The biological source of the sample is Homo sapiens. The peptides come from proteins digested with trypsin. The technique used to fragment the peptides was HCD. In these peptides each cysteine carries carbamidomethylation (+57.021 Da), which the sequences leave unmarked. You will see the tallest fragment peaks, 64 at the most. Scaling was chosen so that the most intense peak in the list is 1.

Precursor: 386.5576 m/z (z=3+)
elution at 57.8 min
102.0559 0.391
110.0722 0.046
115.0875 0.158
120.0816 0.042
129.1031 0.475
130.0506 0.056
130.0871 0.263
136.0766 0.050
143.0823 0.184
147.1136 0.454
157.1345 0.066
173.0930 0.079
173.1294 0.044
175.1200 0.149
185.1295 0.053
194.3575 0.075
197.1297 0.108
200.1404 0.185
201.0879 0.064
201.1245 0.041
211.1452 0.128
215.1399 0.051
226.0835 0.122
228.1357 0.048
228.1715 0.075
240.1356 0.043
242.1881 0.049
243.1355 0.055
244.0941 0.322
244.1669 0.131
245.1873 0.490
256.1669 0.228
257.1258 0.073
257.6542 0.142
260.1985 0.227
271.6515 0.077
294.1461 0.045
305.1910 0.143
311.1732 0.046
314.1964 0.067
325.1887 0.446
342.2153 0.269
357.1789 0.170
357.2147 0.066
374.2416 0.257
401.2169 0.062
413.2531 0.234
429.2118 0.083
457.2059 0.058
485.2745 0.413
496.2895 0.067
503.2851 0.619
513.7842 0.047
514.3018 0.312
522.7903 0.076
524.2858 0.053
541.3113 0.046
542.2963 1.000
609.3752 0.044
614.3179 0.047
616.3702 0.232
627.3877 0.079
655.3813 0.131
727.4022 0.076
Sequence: LKNGELENIK [99%]
Theoretical neutral mass: 1156.6452 Da
Cleavages seen: 8 of 9
Protein match: Platelet-activating factor acetylhydrolase IB subunit alpha2 (PAFAH1B2, P68402)
Residues: 85-94
Taxon: Homo sapiens
Residues the ladder does not order: N3-G4
Fragment matches:
m/z 147.1136: y1
m/z 260.1985: y2
m/z 374.2416: y3
m/z 503.2851: y4
m/z 616.3702: y5
m/z 522.7903: y9^2+
m/z 242.1881: b2
m/z 413.2531: b4
m/z 542.2963: b5
m/z 271.6515: b5^2+
m/z 655.3813: b6
m/z 129.1031: y1-H2O
m/z 130.0871: y1-NH3
m/z 357.2147: y3-NH3
m/z 485.2745: y4-H2O
m/z 727.4022: y6-H2O
m/z 513.7842: y9-H2O^2+
m/z 524.2858: b5-H2O
m/z 514.3018: a5
m/z 627.3877: a6
m/z 200.1404: int NI-CO
m/z 215.1399: int EL-CO
m/z 226.0835: int EN-H2O
m/z 228.1357: int NI
m/z 243.1355: int EL
m/z 244.0941: int EN
m/z 357.1789: int LEN
m/z 429.2118: int KNGE
m/z 102.0559: imm E